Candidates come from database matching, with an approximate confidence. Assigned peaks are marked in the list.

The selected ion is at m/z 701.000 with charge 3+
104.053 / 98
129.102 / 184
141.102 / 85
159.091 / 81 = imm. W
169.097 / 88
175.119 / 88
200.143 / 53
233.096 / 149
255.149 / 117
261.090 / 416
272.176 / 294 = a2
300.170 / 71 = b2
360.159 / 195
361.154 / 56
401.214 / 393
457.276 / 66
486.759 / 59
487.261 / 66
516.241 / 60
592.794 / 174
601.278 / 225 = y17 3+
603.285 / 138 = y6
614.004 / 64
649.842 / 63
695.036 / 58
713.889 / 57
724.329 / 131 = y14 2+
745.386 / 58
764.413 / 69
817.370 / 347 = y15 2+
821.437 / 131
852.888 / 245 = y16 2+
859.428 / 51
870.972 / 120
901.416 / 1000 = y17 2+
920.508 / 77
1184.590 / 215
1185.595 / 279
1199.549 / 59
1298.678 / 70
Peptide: WLPAWSTREQGADGQRGEG
ID confidence: fairly confident, 90%
Modifications: none
Share of listed intensity explained: 41%
Cleavages seen: 5 of 18
Protein: TraB/GumN family protein (Amuc_1419, B2UKW9)
Organism: Akkermansia muciniphila
Measured neutral mass: 2099.978 Da
Order not fixed by the main ion series: W1-L2, S6-D13, G14-G19

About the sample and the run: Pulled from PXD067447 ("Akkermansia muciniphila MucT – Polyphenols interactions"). This sample is of Akkermansia muciniphila ATCC BAA-835 origin. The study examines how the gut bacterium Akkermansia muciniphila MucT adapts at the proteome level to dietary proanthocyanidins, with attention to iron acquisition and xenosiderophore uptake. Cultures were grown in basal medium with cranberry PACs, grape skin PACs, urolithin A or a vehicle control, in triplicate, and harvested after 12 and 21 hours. Experimental condition: strain: MucT (ATCC BAA-835); material: cells; medium: basal medium; treatment: vehicle control; time: 12 h. Digestion protease: trypsin. For these measurements the instrument was Orbitrap Exploris 480 and fragmentation was done by HCD.